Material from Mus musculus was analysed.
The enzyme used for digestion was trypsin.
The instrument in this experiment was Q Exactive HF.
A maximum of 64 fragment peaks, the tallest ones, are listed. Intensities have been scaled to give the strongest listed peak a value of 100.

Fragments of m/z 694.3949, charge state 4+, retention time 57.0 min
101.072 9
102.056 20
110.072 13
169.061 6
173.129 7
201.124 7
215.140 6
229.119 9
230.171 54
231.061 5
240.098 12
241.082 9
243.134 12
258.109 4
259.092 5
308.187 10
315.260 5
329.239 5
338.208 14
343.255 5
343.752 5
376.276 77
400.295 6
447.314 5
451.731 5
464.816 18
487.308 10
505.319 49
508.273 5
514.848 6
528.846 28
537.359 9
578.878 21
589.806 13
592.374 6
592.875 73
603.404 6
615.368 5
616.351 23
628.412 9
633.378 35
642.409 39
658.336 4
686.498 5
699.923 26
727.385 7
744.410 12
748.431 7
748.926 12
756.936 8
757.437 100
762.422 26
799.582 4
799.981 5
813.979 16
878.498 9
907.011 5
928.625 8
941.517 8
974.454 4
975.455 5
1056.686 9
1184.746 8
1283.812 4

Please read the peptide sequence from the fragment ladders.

The neutral mass calculated from the precursor m/z 694.3949 and charge 4+ is 2773.550 Da.

From a start of water plus a proton (19.018), the y ions read from the C-terminal end:
y1 376.276: +357.258 = K(+229.16)
y2 505.319: +129.043 = E
y3 633.378: +128.059 = Q
y4 762.422: +129.044 = E
From the last y ion to the intact peptide (MH+): 2012.14 = a gap, not read here

b ions: N-terminus first, starting mass one proton (1.007):
b1 329.239: +328.232 = V with the terminal +229.16
b2 686.498: +357.259 = K(+229.16)
b3 799.582: +113.084 = L/I
b4 928.625: +129.043 = E
b5 1056.686: +128.061 = Q
b6 1184.746: +128.060 = Q
b7 1283.812: +99.066 = V

The complement of y 762.422 lies 729.33 from b 1283.812: a gap, not read here

Sequence with mass gaps: [+229.1629]-VK[+229.1629]LEQQV<gap 729.33>EQEK[+229.1629]. Each L may be isoleucine.

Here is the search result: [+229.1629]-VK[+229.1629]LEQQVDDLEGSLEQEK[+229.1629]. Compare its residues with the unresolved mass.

DDLEGSL weighs 729.318, for the gap of 729.33.
Total: 2773.532 Da calculated, 2773.550 Da from the precursor.

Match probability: 99%
Assignments: 757.437: b9²⁺, 376.276: y1, 592.875: b6²⁺, 230.171: intact tag, 505.319: y2, 642.409: b7²⁺, 633.378: y3, 528.846: b5²⁺, 762.422: y4, 699.923: b8²⁺, 616.351: y3-NH3, 102.056: imm. E, 464.816: b4²⁺, 813.979: b10²⁺, 744.410: y4-H2O, 240.098: int(EQ-H2O), 243.134: int(LE), 748.926: b9-NH3²⁺, 308.187: y3-H2O²⁺, 487.308: y2-H2O, 101.072: imm. Q, 229.119: int(DL), 878.498: b11²⁺, 1056.686: b5, 1184.746: b6, 941.517: b13-H2O²⁺, 928.625: b4, 173.129: int(SL-CO), 201.124: int(SL), 748.431: b9-H2O²⁺, 400.295: b3²⁺, 215.140: int(LE-CO), 686.498: b2, 907.011: b12²⁺, 231.061: int(DD), 329.239: b1, 615.368: y3-H2O, 343.752: b2²⁺, 1283.812: b7, 258.109: int(EQ), 799.582: b3